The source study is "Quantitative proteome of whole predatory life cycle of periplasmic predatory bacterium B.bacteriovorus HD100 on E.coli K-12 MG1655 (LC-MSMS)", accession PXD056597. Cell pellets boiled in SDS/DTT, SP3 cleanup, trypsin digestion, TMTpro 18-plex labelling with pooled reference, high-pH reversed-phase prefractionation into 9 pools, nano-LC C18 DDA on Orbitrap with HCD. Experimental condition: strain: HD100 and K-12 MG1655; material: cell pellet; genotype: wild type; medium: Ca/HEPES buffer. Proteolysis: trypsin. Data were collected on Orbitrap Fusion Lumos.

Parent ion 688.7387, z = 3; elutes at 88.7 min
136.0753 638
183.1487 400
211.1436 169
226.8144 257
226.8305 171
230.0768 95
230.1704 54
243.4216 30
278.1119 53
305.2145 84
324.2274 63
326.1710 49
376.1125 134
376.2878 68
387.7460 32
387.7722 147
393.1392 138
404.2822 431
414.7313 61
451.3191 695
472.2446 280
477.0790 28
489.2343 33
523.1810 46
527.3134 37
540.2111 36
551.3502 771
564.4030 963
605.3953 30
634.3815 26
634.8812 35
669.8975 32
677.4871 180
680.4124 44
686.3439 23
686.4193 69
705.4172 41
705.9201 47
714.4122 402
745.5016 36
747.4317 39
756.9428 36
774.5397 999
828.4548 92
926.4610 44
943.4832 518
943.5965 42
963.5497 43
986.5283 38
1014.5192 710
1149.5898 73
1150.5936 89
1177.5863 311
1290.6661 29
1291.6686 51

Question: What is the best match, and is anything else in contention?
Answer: [TMTpro]-VFYNDAYIPILK[TMTpro] (high, 99%)

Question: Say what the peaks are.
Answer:
  136.0753 imm. Y
  183.1487 int. IP-CO
  211.1436 int. IP
  230.0768 int. ND
  278.1119 int. YN
  305.2145 intact tag
  324.2274 int. IPI
  376.2878 a1
  387.7722 y4(2+)
  393.1392 int. YND
  404.2822 b1
  451.3191 y1
  540.2111 int. FYND
  551.3502 b2
  564.4030 y2
  677.4871 y3
  686.4193 a3
  714.4122 b3
  774.5397 y4
  828.4548 b4
  926.4610 b5-NH3
  943.4832 b5
  986.5283 a6
  1014.5192 b6
  1149.5898 a7
  1150.5936 a7+i
  1177.5863 b7
  1290.6661 b8

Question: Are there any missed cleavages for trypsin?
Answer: It has none.

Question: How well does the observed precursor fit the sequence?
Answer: With a calculated m/z of 688.7390, the error comes to -0.5 ppm.